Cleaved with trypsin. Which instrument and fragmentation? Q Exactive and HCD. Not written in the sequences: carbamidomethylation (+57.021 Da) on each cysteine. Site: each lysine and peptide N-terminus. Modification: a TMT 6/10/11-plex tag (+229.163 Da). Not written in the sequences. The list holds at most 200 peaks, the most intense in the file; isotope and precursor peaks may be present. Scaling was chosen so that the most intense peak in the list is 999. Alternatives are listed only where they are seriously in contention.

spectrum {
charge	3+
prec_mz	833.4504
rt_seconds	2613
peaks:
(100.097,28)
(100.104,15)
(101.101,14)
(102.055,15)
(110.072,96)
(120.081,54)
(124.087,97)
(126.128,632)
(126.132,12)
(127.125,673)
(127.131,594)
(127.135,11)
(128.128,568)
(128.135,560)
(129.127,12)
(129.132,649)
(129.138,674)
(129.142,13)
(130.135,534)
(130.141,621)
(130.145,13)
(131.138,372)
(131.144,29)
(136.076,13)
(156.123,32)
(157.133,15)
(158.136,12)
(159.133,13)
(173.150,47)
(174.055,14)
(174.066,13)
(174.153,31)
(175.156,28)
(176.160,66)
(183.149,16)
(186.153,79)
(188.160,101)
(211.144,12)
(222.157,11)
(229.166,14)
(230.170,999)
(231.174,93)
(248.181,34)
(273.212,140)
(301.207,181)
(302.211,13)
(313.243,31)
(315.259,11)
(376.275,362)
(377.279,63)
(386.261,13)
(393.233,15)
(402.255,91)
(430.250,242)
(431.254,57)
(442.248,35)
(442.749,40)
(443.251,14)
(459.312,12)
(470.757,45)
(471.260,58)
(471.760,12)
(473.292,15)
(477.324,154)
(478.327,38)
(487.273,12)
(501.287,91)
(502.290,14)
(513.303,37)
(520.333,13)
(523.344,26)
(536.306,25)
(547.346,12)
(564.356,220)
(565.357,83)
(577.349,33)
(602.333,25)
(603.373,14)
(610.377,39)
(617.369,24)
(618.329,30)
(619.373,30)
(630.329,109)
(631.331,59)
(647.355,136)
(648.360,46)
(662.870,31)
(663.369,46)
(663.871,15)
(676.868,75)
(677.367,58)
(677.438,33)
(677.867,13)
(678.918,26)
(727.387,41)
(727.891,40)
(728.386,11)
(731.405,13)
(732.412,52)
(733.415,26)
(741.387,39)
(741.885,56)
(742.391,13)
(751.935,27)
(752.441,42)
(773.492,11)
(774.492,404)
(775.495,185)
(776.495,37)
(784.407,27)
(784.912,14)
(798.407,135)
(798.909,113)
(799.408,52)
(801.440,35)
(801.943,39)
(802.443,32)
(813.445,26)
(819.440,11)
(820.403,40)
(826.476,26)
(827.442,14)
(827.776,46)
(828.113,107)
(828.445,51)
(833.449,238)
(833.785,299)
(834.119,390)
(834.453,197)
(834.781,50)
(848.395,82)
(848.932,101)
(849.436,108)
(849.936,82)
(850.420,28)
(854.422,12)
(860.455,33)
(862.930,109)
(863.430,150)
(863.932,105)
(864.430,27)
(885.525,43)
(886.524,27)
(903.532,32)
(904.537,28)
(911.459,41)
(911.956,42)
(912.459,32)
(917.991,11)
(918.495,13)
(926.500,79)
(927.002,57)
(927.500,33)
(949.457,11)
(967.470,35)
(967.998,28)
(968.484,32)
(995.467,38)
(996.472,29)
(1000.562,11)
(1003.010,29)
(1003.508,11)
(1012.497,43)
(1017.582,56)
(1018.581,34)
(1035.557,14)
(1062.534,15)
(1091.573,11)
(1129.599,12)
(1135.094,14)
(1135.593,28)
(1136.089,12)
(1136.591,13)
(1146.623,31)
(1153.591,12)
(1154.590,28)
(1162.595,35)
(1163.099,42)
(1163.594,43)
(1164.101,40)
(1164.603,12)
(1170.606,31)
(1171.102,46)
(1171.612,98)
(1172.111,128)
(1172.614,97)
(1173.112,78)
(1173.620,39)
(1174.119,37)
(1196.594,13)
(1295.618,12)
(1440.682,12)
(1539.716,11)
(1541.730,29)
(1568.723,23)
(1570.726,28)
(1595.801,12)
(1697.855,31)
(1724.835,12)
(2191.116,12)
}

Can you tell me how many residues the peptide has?
The peptide has 15 residues.

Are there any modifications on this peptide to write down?
Yes (dioxidation on W5).

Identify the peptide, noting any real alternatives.
AEAEW(+31.99)FKENEPLSTK (confidence 90%)

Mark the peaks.
102.055 is immonium E, 120.081 is immonium F, 126.128 is reporter ion, 126.132 is reporter ion, 127.125 is reporter ion, 127.131 is reporter ion, 127.135 is reporter ion, 128.128 is reporter ion, 128.135 is reporter ion, 129.127 is reporter ion, 129.132 is reporter ion, 129.138 is reporter ion, 129.142 is reporter ion, 130.135 is reporter ion, 130.141 is reporter ion, 130.145 is reporter ion, 131.138 is reporter ion, 131.144 is reporter ion, 183.149 is internal PL-CO, 211.144 is internal PL, 230.170 is tag ion, 231.174 is tag ion iso1, 273.212 is a_1, 301.207 is b_1, 302.211 is b_1 iso1, 376.275 is y_1, 377.279 is y_1 iso1, 402.255 is a_2, 430.250 is b_2, 431.254 is b_2 iso1, 459.312 is y_2-H2O, 473.292 is a_3, 477.324 is y_2, 478.327 is y_2 iso1, 501.287 is b_3, 502.290 is b_3 iso1, 564.356 is y_3, 565.357 is y_3 iso1, 602.333 is a_4, 630.329 is b_4, 631.331 is b_4 iso1, 676.868 is b_7++, 677.367 is b_7++ iso1, 677.438 is y_4, 677.867 is b_7++ iso2, 741.387 is b_8++, 741.885 is b_8++ iso1, 742.391 is b_8++ iso2, 752.441 is y_9++, 774.492 is y_5, 775.495 is y_5 iso1, 776.495 is y_5 iso2, 798.407 is b_9++, 798.909 is b_9++ iso1, 799.408 is b_9++ iso2, 820.403 is a_5, 827.442 is precursor-H2O+++, 827.776 is precursor-NH3+++, 828.113 is precursor-NH3+++ iso1, 828.445 is precursor-NH3+++ iso2, 833.449 is precursor+++, 833.785 is precursor+++ iso1, 834.119 is precursor+++ iso2, 834.453 is precursor+++ iso3, 848.395 is b_5, 854.422 is b_10-NH3++, 862.930 is b_10++, 863.430 is b_10++ iso1, 863.932 is b_10++ iso2, 864.430 is b_10++ iso3, 885.525 is y_6-H2O, 886.524 is y_6-H2O iso1, 903.532 is y_6, 904.537 is y_6 iso1, 911.459 is b_11++, 911.956 is b_11++ iso1, 912.459 is b_11++ iso2, 926.500 is y_11-NH3++, 927.002 is y_11-NH3++ iso1, 927.500 is y_11-NH3++ iso2, 967.470 is a_6, 967.998 is b_12++, 995.467 is b_6, 996.472 is b_6 iso1, 1017.582 is y_7, 1018.581 is y_7 iso1, 1129.599 is y_8-NH3, 1146.623 is y_8, 1595.801 is b_9

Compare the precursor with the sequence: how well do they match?
Compared with the calculated m/z (833.4509), the error amounts to -0.6 ppm.

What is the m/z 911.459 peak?
The signal at m/z 911.459 corresponds to b_11++, namely the first 11 residues (AEAEWFKENEP), charge 2+.

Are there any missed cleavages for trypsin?
Yes, 1; the enzyme did not cut after K7.